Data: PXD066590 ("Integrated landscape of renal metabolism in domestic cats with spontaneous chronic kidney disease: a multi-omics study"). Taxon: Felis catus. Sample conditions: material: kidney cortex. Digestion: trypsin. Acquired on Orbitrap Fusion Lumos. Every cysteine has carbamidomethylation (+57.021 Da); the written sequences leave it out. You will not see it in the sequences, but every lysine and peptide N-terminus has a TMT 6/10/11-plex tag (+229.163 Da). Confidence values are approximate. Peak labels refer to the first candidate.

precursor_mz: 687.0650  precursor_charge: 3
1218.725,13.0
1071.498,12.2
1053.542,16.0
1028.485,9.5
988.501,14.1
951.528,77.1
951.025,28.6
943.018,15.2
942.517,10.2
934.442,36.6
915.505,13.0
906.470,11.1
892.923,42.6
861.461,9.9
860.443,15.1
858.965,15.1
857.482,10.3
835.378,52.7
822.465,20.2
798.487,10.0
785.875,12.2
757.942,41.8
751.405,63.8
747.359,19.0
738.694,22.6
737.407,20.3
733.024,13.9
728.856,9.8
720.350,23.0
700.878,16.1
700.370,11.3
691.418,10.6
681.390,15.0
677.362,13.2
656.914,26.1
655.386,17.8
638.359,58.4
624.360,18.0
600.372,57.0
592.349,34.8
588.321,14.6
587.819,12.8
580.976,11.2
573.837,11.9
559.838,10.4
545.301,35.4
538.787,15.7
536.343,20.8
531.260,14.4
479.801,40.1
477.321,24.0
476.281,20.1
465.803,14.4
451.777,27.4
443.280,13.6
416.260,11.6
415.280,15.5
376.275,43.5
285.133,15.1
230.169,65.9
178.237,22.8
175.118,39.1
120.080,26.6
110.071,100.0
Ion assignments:
ion	m/z
y1	175.118
cleaved tag	230.169
b3^2+	415.280
y3	416.260
b4^2+	479.801
b5^2+	536.343
y4	545.301
b6^2+	600.372
b7^2+	656.914
parent-NH3^3+	681.390
b8-H2O^2+	691.418
y6	747.359
b9^2+	757.942
b10^2+	822.465
y12^2+	858.965
y7	860.443
y8	988.501
Top candidate: LKEELQLSDEQLR
Certainty: 99%
Modified residues: only the fixed ones
Chemical formula: C84[13C]8H157N21[15N]2O29
Mass error: +0.2 ppm
Cleavages seen: 9 of 12
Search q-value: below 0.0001
Source protein: VWFA domain-containing protein (VWA8, A0ABI7Y807)
Protein positions: 553-565
Taxon: Felis catus
Precursor neutral mass: 2058.173 Da
Order taken from the database: K2-E3, S8-D9, Q11-L12